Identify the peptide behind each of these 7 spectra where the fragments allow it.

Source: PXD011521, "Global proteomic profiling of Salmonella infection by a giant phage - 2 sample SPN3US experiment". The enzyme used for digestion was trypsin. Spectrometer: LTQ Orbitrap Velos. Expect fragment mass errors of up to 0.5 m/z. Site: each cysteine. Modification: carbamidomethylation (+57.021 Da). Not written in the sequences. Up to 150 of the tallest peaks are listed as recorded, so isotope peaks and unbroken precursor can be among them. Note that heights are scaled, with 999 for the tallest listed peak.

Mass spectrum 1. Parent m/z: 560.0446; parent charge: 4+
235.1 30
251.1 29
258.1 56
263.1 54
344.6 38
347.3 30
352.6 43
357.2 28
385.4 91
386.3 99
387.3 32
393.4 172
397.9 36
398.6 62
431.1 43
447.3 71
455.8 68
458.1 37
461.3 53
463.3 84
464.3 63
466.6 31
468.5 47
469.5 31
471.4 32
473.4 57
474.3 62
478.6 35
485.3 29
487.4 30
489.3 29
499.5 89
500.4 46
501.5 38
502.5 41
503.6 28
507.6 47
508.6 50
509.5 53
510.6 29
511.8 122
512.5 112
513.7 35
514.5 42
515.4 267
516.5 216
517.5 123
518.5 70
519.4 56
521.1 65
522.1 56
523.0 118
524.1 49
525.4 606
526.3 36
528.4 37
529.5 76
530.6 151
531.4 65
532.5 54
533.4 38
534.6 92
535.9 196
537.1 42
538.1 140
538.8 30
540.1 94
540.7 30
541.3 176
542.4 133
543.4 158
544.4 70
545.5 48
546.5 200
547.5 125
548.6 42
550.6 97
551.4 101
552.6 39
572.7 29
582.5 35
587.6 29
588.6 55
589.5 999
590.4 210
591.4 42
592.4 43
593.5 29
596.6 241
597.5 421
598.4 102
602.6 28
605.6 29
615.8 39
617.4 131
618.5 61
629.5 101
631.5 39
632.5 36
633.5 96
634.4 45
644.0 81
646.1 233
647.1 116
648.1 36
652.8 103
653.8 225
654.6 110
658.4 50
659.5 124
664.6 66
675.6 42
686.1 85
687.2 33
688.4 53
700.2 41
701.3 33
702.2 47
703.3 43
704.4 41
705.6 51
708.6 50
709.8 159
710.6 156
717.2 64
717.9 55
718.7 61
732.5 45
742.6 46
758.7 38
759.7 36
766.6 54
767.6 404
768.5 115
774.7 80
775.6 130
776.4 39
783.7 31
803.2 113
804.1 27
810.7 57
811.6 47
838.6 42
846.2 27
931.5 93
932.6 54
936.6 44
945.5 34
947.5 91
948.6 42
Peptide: unknown

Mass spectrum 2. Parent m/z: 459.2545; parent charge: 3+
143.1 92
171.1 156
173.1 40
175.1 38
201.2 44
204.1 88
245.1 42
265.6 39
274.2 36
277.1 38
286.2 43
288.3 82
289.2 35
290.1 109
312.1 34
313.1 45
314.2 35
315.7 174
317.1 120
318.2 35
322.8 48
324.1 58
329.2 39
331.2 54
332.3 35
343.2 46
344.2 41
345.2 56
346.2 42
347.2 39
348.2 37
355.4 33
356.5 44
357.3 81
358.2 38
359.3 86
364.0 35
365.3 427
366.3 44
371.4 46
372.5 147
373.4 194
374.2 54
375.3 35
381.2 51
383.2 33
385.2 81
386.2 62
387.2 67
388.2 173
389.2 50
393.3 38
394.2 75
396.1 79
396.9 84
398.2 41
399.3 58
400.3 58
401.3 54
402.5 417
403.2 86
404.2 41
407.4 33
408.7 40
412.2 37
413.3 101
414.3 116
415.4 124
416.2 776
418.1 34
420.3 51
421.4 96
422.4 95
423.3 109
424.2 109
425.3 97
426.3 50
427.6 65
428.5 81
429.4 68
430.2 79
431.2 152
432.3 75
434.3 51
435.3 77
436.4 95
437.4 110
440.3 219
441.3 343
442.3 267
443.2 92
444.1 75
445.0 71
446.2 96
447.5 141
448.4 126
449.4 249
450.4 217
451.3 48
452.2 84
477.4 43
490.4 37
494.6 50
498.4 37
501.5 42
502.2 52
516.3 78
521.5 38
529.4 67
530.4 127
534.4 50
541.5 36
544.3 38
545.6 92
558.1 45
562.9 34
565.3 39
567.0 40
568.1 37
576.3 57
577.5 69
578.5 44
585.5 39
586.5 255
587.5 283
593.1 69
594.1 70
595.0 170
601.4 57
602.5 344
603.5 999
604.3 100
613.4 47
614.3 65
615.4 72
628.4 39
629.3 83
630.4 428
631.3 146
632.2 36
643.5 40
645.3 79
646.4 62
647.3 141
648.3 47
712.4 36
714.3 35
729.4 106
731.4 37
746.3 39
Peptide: GLP[Oxidation]YSIVNQALGK
Match confidence: 70%
Annotated peaks:
143.1 → a2+
171.1 → b2+
204.1 → y2+
317.1 → y3+
365.3 → y7++
388.2 → y4+
389.2 → y4+ iso1
530.4 → b10++
603.5 → y11++
629.3 → b6-H2O+
630.4 → y6+
631.3 → y6+ iso1
647.3 → b6+
648.3 → b6+ iso1
729.4 → y7+

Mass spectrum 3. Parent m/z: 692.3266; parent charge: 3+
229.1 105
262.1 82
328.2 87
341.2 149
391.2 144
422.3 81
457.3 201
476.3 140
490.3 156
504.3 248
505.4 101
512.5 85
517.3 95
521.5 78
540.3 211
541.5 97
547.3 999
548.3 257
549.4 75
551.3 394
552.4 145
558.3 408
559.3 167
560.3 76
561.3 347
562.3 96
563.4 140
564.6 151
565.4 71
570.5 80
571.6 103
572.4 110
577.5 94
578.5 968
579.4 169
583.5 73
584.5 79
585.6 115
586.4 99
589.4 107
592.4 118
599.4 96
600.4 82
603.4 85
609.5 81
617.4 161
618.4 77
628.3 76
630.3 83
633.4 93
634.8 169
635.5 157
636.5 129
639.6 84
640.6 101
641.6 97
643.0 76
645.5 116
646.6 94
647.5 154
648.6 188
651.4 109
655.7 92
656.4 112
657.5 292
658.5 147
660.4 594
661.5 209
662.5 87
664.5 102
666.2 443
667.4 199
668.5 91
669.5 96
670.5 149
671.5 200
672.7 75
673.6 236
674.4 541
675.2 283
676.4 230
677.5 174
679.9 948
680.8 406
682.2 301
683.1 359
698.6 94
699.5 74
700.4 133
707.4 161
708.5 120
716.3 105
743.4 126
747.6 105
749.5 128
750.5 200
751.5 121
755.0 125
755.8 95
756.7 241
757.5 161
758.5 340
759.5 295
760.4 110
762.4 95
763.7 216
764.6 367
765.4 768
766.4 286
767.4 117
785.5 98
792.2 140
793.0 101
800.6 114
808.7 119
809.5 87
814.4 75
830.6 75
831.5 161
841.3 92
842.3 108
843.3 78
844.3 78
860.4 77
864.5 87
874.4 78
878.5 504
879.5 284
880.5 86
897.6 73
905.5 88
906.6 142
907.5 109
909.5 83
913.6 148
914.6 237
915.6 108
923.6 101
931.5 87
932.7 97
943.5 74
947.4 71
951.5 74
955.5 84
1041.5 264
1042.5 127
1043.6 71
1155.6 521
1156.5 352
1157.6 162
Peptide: VEVETP[Oxidation]EENTGDVIGDLSR
Match confidence: 30%
Annotated peaks:
229.1 → b2+
262.1 → y2+
328.2 → b3+
457.3 → b4+
490.3 → y4+
547.3 → y5+
548.3 → y5+ iso1
558.3 → b5+
559.3 → b5+ iso1
660.4 → y6+
661.5 → y6+ iso1
931.5 → y9+

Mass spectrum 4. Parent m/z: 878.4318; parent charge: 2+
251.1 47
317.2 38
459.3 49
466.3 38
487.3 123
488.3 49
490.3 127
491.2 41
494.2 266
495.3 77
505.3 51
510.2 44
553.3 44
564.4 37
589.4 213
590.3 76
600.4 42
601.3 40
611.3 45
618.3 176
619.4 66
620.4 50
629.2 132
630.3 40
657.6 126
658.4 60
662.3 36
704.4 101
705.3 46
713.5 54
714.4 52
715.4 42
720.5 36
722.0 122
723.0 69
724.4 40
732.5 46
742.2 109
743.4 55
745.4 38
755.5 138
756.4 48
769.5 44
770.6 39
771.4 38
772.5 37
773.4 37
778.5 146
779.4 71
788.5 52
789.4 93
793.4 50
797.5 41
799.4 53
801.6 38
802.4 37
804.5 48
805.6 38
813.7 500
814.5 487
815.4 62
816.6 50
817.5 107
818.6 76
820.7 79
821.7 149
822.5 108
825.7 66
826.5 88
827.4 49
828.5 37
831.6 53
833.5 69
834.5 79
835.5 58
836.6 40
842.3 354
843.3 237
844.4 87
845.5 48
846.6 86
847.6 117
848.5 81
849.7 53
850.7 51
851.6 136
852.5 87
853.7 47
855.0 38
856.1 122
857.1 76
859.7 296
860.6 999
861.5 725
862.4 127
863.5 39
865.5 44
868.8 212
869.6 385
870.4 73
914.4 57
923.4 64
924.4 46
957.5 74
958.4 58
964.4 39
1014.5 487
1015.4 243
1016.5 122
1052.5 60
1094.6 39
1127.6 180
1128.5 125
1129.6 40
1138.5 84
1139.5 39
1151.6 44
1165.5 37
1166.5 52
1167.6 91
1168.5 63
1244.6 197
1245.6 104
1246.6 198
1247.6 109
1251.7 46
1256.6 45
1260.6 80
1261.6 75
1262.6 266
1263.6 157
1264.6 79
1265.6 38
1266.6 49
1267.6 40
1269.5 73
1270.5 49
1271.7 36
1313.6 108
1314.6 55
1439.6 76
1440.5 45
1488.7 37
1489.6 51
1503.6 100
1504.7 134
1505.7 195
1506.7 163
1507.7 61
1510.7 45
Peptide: LHGGEP[Oxidation]ANFLDVGGGATK
Match confidence: 35%
Annotated peaks:
251.1 → b2+
466.3 → a5+
490.3 → y6+
491.2 → y6+ iso1
494.2 → b5+
495.3 → b5+ iso1
589.4 → y7+
590.3 → y7+ iso1
704.4 → y8+
705.3 → y8+ iso1
799.4 → y9-H2O+
817.5 → y9+
869.6 → parent-H2O++
964.4 → y10+
1052.5 → b10+
1167.6 → b11+
1168.5 → b11+ iso1
1244.6 → y13-H2O+
1245.6 → y13-H2O+ iso1
1262.6 → y13+
1263.6 → y13+ iso1
1266.6 → b12+
1267.6 → b12+ iso1
1505.7 → y16+
1506.7 → y16+ iso1

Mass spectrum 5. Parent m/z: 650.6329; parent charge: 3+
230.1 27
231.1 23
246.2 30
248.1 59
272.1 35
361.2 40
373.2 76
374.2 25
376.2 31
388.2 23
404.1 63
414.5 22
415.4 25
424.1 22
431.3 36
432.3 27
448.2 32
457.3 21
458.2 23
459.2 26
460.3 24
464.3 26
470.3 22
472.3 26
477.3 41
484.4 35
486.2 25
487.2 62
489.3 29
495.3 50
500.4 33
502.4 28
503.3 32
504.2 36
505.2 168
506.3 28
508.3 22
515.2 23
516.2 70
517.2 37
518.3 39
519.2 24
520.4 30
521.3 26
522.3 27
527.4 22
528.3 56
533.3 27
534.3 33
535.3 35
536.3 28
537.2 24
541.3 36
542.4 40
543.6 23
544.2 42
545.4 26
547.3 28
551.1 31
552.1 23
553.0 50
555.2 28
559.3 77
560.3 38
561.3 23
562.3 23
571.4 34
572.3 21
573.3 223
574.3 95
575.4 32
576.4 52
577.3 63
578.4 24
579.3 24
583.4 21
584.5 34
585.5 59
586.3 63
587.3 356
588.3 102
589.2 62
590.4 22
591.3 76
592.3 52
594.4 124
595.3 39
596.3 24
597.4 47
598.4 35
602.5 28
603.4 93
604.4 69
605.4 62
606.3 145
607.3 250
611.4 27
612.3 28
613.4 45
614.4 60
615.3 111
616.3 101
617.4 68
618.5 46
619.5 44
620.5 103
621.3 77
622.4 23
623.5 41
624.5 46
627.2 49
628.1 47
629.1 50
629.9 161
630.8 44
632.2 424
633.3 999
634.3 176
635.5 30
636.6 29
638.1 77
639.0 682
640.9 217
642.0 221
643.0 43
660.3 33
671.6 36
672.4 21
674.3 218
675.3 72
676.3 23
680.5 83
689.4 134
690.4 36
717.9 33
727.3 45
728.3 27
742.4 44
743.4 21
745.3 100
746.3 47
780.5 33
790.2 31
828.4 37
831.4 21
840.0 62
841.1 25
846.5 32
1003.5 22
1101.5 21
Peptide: EKDEQQSSATTATGE[Methyl]TPR
Match confidence: 40%
Annotated peaks:
272.1 → y2+
516.2 → y4+
573.3 → y5+
574.3 → y5+ iso1
594.4 → b11-H2O++
603.4 → b11++
629.9 → b12-H2O++
639.0 → b12++
674.3 → y6+
675.3 → y6+ iso1
680.5 → b13-H2O++
689.4 → b13++
745.3 → y7+
746.3 → y7+ iso1
846.5 → y8+
1003.5 → b9+

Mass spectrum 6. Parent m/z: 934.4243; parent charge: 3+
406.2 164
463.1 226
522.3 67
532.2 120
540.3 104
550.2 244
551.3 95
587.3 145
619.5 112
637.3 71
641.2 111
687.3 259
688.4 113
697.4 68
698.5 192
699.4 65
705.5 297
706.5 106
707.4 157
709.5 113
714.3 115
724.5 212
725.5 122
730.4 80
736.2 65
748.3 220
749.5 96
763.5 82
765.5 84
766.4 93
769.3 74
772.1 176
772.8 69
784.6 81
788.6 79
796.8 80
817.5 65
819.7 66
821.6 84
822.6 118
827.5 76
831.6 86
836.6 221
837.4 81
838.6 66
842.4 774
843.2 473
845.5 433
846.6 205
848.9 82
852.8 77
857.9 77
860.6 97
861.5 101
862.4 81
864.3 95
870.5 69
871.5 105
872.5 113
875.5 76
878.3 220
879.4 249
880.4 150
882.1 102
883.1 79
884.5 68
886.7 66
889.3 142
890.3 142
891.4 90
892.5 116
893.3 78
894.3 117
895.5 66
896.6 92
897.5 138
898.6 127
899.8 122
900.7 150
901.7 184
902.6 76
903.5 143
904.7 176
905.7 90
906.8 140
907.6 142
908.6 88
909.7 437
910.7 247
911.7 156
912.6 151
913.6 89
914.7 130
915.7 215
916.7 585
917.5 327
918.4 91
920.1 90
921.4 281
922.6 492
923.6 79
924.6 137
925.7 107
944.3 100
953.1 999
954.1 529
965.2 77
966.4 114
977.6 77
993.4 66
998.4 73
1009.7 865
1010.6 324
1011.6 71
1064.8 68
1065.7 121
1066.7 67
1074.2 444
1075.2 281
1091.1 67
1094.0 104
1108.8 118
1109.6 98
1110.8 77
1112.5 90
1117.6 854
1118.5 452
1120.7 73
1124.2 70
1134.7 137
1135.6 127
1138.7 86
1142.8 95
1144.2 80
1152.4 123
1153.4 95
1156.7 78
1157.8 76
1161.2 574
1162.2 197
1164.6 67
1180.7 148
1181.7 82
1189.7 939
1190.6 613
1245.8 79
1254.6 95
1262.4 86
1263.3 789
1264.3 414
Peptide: EFFGSSQ[Deamidated]LSQFM[Oxidation]DQNNPLSEITHK
Match confidence: 75%
Also possible: EFFGSSQLSQ[Deamidated]FM[Oxidation]DQNNPLSEITHK (confidence 15%)
The doubt is over which residue is modified.
Annotated peaks under the best match:
406.2 → b3-H2O+
550.2 → b5-H2O+
551.3 → b5-H2O+ iso1
637.3 → b6-H2O+
697.4 → y6-NH3+
698.5 → y12++
714.3 → y6+
772.1 → y13++
827.5 → y7+
842.4 → y22+++
845.5 → y14++
897.5 → b8+
909.7 → y15++
924.6 → y8+
953.1 → y16++
966.4 → b9-H2O+
1009.7 → y17++
1074.2 → y18++
1112.5 → b10+
1117.6 → y19++
1161.2 → y20++
1189.7 → y21++
1263.3 → y22++

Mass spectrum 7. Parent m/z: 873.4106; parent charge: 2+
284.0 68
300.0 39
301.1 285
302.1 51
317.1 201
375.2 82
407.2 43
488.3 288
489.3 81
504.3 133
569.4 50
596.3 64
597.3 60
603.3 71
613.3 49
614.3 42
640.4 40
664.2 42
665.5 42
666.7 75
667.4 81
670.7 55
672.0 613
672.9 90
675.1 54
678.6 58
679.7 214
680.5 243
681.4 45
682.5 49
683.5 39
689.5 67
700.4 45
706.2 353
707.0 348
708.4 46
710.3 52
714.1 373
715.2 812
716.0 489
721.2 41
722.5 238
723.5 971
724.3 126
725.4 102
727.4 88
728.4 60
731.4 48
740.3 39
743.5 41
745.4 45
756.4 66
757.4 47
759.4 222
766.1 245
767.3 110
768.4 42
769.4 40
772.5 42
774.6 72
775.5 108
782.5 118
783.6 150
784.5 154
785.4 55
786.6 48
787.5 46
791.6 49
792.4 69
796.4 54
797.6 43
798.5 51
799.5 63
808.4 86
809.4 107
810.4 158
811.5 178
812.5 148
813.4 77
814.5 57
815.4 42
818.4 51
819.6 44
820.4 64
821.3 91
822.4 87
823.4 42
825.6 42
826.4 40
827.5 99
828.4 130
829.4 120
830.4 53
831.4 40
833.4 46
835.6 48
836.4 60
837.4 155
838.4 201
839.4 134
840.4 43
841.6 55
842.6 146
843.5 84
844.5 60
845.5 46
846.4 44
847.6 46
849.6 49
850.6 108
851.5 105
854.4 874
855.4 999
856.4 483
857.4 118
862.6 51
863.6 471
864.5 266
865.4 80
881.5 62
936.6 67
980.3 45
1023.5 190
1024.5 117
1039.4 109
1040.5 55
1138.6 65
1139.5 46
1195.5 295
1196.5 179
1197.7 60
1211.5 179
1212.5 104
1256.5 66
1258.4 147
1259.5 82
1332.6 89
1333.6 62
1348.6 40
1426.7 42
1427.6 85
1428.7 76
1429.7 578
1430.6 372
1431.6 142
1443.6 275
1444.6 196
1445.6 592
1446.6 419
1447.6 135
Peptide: YH[Oxidation]PHGDSAVYDTIVR
Match confidence: 45%
Also possible: YHP[Oxidation]HGDSAVYDTIVR (confidence 25%)
The doubt is over which residue is modified.
Annotated peaks under the best match:
317.1 → b2+
488.3 → y4+
489.3 → y4+ iso1
603.3 → y5+
715.2 → y13++
810.4 → b7+
980.3 → b9+
1023.5 → y9+
1024.5 → y9+ iso1
1138.6 → y10+
1139.5 → y10+ iso1
1195.5 → y11+
1196.5 → y11+ iso1
1258.4 → b11+
1259.5 → b11+ iso1
1332.6 → y12+
1333.6 → y12+ iso1
1429.7 → y13+
1430.6 → y13+ iso1